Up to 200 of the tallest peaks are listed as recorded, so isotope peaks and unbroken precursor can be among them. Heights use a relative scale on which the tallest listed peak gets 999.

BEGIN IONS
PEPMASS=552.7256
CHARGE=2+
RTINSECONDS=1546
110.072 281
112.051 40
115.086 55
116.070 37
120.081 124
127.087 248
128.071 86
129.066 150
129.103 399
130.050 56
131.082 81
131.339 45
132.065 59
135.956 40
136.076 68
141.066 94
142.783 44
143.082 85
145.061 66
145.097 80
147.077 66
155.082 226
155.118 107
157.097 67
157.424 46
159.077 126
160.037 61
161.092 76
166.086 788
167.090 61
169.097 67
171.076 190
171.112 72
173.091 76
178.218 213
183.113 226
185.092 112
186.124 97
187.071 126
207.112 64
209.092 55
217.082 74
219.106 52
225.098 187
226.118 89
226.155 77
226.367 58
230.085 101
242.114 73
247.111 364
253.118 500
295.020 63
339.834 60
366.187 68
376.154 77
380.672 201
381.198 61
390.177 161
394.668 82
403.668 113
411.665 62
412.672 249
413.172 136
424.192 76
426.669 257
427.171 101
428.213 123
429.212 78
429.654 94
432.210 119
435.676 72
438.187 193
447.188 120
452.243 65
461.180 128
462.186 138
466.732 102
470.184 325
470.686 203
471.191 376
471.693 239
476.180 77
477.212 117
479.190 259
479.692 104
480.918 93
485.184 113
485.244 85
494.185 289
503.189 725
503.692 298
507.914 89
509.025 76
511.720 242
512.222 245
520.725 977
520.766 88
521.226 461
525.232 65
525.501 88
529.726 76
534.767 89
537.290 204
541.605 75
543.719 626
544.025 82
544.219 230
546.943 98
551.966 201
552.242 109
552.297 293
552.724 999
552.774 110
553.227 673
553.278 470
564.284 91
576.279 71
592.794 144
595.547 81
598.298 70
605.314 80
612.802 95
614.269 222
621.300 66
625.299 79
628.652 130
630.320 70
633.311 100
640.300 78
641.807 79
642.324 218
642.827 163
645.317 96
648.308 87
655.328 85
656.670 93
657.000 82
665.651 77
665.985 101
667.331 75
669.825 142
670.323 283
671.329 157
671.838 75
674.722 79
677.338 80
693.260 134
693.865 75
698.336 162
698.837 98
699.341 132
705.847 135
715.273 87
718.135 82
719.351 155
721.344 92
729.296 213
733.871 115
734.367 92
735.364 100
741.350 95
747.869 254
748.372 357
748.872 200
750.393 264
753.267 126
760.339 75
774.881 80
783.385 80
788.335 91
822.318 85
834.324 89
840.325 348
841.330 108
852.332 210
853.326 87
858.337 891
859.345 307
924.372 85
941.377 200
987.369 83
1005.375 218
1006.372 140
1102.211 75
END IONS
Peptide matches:
1. VM[Oxidation]EDHSHSF (0.99)
Modifications: oxidation on M2; Elemental formula: C46H65N13O17S; Monoisotopic mass: 1103.4342 Da; Intensity explained: 44%; Bonds covered: 8 of 8; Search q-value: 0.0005; Organism: Homo sapiens; Measured neutral mass: 1103.437 Da; Order not fixed by the main ion series: none
Interpreted peaks: 552.724 [prec++] | 520.725 [prec-CH4SO++] | 858.337 [y7+] | 166.086 [y1+] | 503.189 [y8++] | 553.227 [prec++ isotope] | 543.719 [prec-H2O++] | 253.118 [y2+] | 521.226 [prec-CH4SO++ isotope] | 471.191 [y8-CH4SO++] | 247.111 [b2+] | 840.325 [y7-H2O+] | 470.184 [b8++] | 859.345 [y7+ isotope] | 503.692 [y8++ isotope] | 494.185 [y8-H2O++] | 110.072 [imm(H)] | 426.669 [b7++] | 471.693 [y8-CH4SO++ isotope] | 544.219 [prec-H2O++ isotope] | 183.113 [b2-CH4SO+] | 614.269 [y5+] | 1005.375 [y8+] | 729.296 [y6+] | 852.332 [b7+] | 470.686 [b8++ isotope] | 941.377 [y8-CH4SO+] | 390.177 [y3+] | 1006.372 [y8+ isotope] | 461.180 [b8-H2O++] | 120.081 [imm(F)] | 477.212 [y4+] | 841.330 [y7-H2O+ isotope] | 427.171 [b7++ isotope] | 788.335 [b7-CH4SO+] | 834.324 [b7-H2O+] | 715.273 [b6+] | 987.369 [y8-H2O+] | 376.154 [b3+] | 167.090 [y1+ isotope]

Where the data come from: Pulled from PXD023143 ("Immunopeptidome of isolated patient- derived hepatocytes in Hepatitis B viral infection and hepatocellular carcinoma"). Organism: Homo sapiens. Sample conditions: extract: HLA-I bound peptides (immunoprecipitation). Protease treatment was omitted before the peptides were measured. Fragmentation was carried out by HCD, with Orbitrap Fusion Lumos as the instrument.